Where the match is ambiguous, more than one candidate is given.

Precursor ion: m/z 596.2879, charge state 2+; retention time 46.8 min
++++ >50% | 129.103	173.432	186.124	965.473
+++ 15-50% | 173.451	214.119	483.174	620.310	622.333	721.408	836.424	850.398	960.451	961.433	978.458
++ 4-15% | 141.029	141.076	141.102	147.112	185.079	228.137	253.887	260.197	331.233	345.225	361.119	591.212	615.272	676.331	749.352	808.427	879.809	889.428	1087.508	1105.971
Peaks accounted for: 147.112 y1+ | 260.197 y2+ | 331.233 y3+ | 620.310 y5+ | 749.352 y6+ | 850.398 y7+ | 978.458 y8+ | 214.119 b2+ | 129.103 y1-H2O+ | 960.451 y8-H2O+ | 961.433 y8-NH3+ | 186.124 a2+ | 361.119 int C[+57.0215]EA
Candidate: NVQTEC[+57.0215]EALK (prob. 0.99)
PTMs: carbamidomethylation on C6
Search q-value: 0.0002
Precursor neutral mass: 1190.561 Da
Order taken from the database: N1-V2, C6-E7

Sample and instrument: The sample is from Mus musculus. Immunoprecipitation of SLX/SLXL1 from mouse testis lysate followed by mass spectrometry. Testes from wild type, Slx knockout, Slxl1 knockout and double knockout males were compared to identify interacting proteins. The enzyme used for digestion was trypsin. Fragmentation by HCD.